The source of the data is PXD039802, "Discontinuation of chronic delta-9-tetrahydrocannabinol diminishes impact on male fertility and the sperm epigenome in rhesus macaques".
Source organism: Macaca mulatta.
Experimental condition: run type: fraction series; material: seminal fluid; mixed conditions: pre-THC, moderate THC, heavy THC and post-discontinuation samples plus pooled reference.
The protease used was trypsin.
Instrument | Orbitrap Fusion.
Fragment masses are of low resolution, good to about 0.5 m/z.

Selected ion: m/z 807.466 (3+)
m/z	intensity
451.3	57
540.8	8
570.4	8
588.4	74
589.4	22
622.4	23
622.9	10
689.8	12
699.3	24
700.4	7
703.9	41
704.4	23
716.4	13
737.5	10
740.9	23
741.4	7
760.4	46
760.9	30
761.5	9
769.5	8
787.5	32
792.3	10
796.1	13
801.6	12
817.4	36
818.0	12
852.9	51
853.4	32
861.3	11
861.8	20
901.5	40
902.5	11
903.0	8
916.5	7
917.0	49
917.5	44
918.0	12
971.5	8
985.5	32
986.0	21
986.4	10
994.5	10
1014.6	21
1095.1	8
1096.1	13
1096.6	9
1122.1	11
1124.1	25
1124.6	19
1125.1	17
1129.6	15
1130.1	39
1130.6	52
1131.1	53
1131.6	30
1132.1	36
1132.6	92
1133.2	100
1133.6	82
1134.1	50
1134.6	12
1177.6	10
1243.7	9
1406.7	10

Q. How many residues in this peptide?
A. 12 residues.

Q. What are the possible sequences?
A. {"[TMTpro]-K[TMTpro]SQQYYLNAQHK[TMTpro]": "almost certain"}

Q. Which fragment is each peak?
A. 451.3 y1, 540.8 b4++, 570.4 y2-H2O, 588.4 y2, 622.4 b5++, 699.3 y3-NH3, 700.4 y3-NH3 13C, 703.9 b6++, 716.4 y3, 737.5 b1, 760.4 b7++, 769.5 y4-H2O, 787.5 y4, 801.6 precursor-H2O+++, 817.4 b8++, 852.9 b9++, 901.5 y5, 902.5 y5 13C, 917.0 b10++, 985.5 b11++, 1014.6 y6, 1177.6 y7, 1243.7 b5, 1406.7 b6

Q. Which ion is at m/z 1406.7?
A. m/z 1406.7 is identified as b6, representing the first 6 residues (KSQQYY), charge 1+.

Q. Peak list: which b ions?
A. b1, b4, b5, b6, b7, b8, b9, b10 and b11.